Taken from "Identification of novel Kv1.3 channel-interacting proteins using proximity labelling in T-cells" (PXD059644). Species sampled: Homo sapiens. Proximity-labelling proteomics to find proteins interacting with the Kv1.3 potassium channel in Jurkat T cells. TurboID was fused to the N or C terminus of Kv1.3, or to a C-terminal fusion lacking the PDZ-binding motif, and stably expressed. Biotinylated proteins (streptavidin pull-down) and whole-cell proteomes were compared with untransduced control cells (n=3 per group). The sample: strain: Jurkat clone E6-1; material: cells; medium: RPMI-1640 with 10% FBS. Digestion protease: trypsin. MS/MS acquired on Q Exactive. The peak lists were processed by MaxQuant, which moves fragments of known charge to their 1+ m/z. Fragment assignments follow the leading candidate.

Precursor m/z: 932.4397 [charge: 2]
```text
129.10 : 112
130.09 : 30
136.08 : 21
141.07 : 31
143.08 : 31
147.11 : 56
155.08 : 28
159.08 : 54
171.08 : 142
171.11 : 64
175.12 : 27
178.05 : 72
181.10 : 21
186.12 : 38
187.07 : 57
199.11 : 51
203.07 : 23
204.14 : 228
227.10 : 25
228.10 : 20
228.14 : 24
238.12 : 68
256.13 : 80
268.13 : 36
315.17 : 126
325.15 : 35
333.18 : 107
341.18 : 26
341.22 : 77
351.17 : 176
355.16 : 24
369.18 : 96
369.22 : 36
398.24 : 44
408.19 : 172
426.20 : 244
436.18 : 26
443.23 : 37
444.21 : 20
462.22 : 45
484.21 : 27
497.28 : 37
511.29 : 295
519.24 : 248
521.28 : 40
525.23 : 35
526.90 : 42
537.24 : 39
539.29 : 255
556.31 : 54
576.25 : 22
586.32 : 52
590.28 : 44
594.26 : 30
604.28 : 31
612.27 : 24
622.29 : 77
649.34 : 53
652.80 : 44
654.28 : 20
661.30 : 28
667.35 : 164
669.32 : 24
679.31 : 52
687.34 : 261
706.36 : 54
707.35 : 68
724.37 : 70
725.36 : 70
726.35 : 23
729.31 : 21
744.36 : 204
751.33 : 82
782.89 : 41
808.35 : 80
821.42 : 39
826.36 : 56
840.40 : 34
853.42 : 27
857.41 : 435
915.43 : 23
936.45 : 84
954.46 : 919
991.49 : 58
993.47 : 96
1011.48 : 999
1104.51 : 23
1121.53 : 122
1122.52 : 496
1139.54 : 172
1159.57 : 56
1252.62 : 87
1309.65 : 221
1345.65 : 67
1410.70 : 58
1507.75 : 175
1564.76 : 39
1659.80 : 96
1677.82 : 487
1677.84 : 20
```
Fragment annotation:
ion	m/z
y1	147.11
y2	204.14
y3	333.18
y4	462.22
y5	519.24
y6	590.28
y7	687.34
y8	744.36
y9	857.41
y10	954.46
y11	1011.48
y12	1139.54
y16	1507.75
y17	1564.76
y17^2	782.89
y18	1677.82
b2	187.07
b9	853.42
b15	1345.65
y1-H2O	129.10
y1-NH3	130.09
y2-H2O	186.12
y3-H2O	315.17
y4-H2O	444.21
y7-H2O	669.32
y8-H2O	726.35
y10-H2O	936.45
y11-H2O	993.47
y12-H2O	1121.53
y12-NH3	1122.52
y18-H2O	1659.80
b8-H2O	707.35
a2	159.08
int P[Oxidation]G-CO	143.08
int GP	155.08
int P[Oxidation]G	171.08
int VQ	228.14
int GPP[Oxidation]	268.13
int GPP[Oxidation]G	325.15
int PAGE	355.16
int P[Oxidation]VGV	369.22
int PAGEE	484.21
int P[Oxidation]VGVQ	497.28
int P[Oxidation]GPAGE	525.23
int P[Oxidation]GP[Oxidation]VGV	539.29
Peptide matches: {"GEP[Oxidation]GP[Oxidation]VGVQGPP[Oxidation]GPAGEEGK": "70%"}
Measured neutral mass: 1862.865 Da